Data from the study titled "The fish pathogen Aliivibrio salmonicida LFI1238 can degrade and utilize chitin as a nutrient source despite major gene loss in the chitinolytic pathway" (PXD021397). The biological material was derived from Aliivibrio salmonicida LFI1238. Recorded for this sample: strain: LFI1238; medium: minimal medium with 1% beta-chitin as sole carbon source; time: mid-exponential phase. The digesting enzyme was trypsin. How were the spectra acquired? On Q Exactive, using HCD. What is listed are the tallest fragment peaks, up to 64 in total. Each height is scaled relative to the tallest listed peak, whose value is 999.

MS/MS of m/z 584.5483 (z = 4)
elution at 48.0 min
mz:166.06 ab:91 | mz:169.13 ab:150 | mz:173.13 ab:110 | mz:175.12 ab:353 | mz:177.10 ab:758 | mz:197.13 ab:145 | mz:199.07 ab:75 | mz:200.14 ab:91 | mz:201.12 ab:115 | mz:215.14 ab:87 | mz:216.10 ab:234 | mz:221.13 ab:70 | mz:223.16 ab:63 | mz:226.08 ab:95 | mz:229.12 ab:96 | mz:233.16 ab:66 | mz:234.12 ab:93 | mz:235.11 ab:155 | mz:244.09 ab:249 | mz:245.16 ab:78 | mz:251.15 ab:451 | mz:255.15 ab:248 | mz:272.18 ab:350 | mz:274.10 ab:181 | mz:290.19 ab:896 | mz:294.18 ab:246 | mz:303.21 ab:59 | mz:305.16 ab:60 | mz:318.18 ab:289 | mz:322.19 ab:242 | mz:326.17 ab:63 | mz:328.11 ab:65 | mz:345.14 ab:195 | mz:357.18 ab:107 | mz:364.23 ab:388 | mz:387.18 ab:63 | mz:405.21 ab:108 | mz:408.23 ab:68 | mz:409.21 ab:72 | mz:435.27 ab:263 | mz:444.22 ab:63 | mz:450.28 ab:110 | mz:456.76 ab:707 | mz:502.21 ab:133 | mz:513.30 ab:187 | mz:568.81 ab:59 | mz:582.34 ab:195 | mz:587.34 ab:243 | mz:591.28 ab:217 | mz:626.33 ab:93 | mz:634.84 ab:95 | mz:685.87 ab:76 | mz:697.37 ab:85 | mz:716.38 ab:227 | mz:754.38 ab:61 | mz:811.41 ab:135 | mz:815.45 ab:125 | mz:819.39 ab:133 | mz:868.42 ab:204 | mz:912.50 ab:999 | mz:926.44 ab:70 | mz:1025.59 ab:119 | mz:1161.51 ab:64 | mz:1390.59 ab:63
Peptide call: (+57.02)-FLSGELDFTNELPVEHFKR
Confidence in the match: 75%
Identified fragments: internal PV-CO = 169.13, internal LS-CO = 173.13, y1 = 175.12, a1 = 177.10, internal PV = 197.13, internal LS = 201.12, internal TN = 216.10, internal NE-H2O = 226.08, internal LD = 229.12, internal NE = 244.09, internal SGE = 274.10, a2 = 290.19, y2 = 303.21, b2 = 318.18, internal PVE = 326.17, internal TNE = 345.14, internal NEL = 357.18, internal LSGE = 387.18, b3 = 405.21, y6++ = 408.23, b4-H2O = 444.22, y3 = 450.28, y7++ = 456.76, y8++ = 513.30, y9-H2O++ = 568.81, y4 = 587.34, b5 = 591.28, y10-NH3++ = 626.33, y10++ = 634.84, y5 = 716.38, y6 = 815.45, b7 = 819.39, y7 = 912.50, y8 = 1025.59